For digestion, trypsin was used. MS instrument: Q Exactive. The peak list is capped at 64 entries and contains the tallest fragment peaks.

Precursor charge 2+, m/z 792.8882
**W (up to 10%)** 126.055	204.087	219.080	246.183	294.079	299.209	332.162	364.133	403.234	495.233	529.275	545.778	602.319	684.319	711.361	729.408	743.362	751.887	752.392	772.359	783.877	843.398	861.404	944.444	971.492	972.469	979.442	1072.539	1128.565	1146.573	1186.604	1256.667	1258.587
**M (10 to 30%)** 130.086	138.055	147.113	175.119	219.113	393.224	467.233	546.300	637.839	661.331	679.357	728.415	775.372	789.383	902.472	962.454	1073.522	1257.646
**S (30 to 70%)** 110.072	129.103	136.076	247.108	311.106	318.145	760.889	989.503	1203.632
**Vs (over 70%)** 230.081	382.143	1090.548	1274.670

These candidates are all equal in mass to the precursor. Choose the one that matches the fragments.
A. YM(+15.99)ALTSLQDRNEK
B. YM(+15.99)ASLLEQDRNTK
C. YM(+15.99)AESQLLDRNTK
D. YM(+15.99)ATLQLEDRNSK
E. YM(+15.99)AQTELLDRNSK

Chosen: A (YM(+15.99)ALTSLQDRNEK).

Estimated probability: 0.99
Fragment ions: y1-H2O at 129.103, y1-NH3 at 130.086, imm Y at 136.076, y1 at 147.113, int(M(+15.99)A) at 219.080, b2-CH4SO at 247.108, b2 at 311.106, b3-CH4SO at 318.145, int(M(+15.99)AL) at 332.162, b3-H2O at 364.133, b3 at 382.143, y4-NH3 at 529.275, y9²⁺ at 545.778, y4 at 546.300, y10²⁺ at 602.319, y11²⁺ at 637.839, y5 at 661.331, y12-CH4SO²⁺ at 679.357, y12²⁺ at 711.361, p-CH4SO²⁺ at 760.889, y6-NH3 at 772.359, p-H2O²⁺ at 783.877, y6 at 789.383, y7 at 902.472, y8-H2O at 971.492, y8-NH3 at 972.469, y8 at 989.503, y9-H2O at 1072.539, y9-NH3 at 1073.522, y9 at 1090.548, y10-NH3 at 1186.604, y10 at 1203.632, y11-H2O at 1256.667, y11-NH3 at 1257.646, y11 at 1274.670